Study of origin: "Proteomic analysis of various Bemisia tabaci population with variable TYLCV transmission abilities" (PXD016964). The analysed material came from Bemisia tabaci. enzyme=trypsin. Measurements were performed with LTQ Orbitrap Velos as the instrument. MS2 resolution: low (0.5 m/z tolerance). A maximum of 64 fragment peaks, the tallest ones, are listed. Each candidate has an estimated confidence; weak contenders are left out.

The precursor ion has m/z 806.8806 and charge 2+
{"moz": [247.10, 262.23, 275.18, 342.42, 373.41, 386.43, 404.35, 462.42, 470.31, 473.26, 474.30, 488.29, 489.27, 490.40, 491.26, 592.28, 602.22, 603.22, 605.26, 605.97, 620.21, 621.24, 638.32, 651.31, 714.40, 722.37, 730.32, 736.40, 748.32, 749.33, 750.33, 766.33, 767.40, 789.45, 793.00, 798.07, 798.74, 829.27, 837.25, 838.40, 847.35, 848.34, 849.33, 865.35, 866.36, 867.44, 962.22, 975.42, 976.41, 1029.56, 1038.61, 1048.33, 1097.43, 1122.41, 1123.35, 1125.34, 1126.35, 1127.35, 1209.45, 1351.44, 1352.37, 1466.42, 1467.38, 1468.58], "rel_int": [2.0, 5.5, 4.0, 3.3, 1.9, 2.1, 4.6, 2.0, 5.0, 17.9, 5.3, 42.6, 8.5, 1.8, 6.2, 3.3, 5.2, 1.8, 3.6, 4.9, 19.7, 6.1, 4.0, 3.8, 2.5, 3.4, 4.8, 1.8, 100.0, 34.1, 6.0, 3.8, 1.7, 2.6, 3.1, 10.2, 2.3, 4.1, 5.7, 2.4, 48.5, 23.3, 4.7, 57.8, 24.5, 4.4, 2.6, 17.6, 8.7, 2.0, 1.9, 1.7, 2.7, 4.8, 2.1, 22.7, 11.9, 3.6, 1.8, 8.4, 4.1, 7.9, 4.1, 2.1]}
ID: [Gln->pyro-Glu]-QYESFKVPYPEDK
Confidence in the match: 99%
Other candidates: nothing close
Mods: cyclisation to pyroglutamate on the N-terminus
Calculated monoisotopic mass: 1611.7457 Da
Explained intensity: 77%
Backbone bonds with an ion: 10 of 12
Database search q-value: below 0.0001
Order not fixed by the main ion series: Q1-Y2, P10-E11
Explained peaks: a2 247.10, y2 262.23, b2 275.18, y4-H2O 470.31, y4 or y8 2+ 488.29, b4 491.26, y10 2+ 605.26, b5-H2O 620.21, b5 638.32, y5 651.31, y6-H2O 730.32, y6 748.32, y6 M+1 749.33, b6 766.33, b6 M+1 767.40, precursor-H2O 2+ 798.07, y7-H2O 829.27, y7 847.35, b7 865.35, b7 M+1 866.36, b8 962.22, y8 975.42, y8 M+1 976.41, a9 1097.43, y9 1122.41, y9 M+1 1123.35, b9 1125.34, b9 M+1 1126.35, b11 1351.44, b11 M+1 1352.37, b12 1466.42, b12 M+1 1467.38